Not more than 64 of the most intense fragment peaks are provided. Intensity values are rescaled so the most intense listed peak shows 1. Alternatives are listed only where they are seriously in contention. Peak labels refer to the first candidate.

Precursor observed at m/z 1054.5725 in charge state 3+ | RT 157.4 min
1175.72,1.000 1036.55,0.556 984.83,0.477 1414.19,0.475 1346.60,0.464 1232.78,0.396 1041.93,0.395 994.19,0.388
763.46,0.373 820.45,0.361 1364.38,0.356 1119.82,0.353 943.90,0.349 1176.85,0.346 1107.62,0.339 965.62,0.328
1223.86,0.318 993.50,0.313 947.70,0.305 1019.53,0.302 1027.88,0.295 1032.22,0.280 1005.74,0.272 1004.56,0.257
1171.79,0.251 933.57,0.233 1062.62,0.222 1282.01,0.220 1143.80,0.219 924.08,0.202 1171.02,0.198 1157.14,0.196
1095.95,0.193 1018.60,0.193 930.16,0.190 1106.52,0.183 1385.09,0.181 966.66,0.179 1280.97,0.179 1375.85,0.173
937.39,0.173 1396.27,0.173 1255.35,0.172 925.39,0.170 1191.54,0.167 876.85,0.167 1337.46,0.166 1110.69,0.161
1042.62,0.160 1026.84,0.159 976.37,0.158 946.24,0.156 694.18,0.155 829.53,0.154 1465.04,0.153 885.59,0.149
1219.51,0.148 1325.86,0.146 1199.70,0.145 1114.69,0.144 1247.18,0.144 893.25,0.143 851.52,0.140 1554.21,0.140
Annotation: {"y7": 763.46, "y9 +AI": 947.70, "y10 +D": 1062.62, "y11 +I": 1175.72, "y13 +TV": 1375.85, "y19++": 1005.74, "b18++": 994.19, "b21++ +IDA": 1143.80, "b26++": 1414.19, "b27++ +T": 1465.04, "y11 13C": 1176.85}
Call: IIK[Carboxymethyl]ENIQAALEYGAVDTVIDAIDTIVTSK
Conf.: long shot, 30%

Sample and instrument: Species: Staphylococcus aureus subsp. aureus str. Newman. Experimental condition: strain: Newman; material: cells; medium: chemically defined medium without methionine; treatment: methionine addition after methionine deprivation; dose: 10 mM methionine; time: 240 min after methionine addition; method: Orbitrap Elite, label-free. Digestion protease: trypsin. The experiment used CID for fragmentation. Fragments were measured at unit resolution, so match them within 0.5 m/z.